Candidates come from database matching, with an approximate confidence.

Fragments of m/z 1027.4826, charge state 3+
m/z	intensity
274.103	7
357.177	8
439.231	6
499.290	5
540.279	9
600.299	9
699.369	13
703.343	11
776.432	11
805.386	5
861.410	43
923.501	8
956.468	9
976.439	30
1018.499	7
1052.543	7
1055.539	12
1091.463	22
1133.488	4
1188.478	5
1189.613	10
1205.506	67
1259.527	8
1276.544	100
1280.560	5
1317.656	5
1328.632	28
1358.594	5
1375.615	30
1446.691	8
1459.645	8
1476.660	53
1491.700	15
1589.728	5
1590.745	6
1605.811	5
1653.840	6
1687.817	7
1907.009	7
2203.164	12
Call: AEKDGVVQEVSADYITVANDDGTYTTYR [0.99]
Calculated mass: 3079.4258 Da | Error: +0.0 ppm | Intensity explained: 82% | Cleavages seen: 16 of 27 | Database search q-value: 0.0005 | Protein match: DNA-directed RNA polymerase subunit beta (rpoB, A0ABY3Z409) | Protein's organism: Streptomyces rimosus
Identified fragments:
mz,ion
439.231,y3 +TYR
540.279,y4 +T
703.343,y5 +Y
861.410,y7 +GT
976.439,y8 +D
1091.463,y9 +D
1205.506,y10 +N
1276.544,y11 +A
1375.615,y12 +V
1476.660,y13 +T
600.299,b6
699.369,b7 +V
956.468,b9 +QE
1055.539,b10 +V
1328.632,b13 +SAD
1491.700,b14 +Y
1188.478,y10-17
1259.527,y11-17
1358.594,y12-17
1459.645,y13-17
1687.817,b16-18
274.103,int SAD
357.177,int VQE

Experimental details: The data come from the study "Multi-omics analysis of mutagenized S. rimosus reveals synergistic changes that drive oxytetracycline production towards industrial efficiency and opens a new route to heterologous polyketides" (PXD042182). Sample species: Streptomyces rimosus subsp. rimosus. Experimental condition: material: cells. Digested with trypsin. The instrument was Q Exactive HF. Fragment peaks have been charge-reduced to 1+ wherever their charge could be determined.